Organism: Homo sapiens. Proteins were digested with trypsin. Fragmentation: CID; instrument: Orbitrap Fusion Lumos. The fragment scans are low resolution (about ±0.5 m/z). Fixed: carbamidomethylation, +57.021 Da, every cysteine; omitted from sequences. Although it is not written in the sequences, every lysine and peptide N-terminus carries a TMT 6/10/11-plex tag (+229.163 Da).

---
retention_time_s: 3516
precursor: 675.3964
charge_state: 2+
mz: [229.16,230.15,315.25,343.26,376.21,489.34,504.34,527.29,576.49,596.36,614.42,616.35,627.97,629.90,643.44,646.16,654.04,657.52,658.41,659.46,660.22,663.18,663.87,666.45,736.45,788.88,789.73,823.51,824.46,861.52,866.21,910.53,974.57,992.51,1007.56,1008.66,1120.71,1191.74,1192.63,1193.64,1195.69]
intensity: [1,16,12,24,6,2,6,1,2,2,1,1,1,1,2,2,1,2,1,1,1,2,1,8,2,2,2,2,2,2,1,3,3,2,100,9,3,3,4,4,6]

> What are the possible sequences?
IPSSCSLK
Confidence in the match: 0.99

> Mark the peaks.
y7 (1007.56), b1 (343.26), a1 (315.25), y7 M+1 (1008.66), precursor-H2O++ (666.45), y7++ (504.34), y1 (376.21), b7 (974.57), y6 (910.53), b4-H2O (596.36), y3 (576.49), y4 (736.45), y2 (489.34), b4 (614.42)

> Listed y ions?
y1, y2, y3, y4, y6 and y7.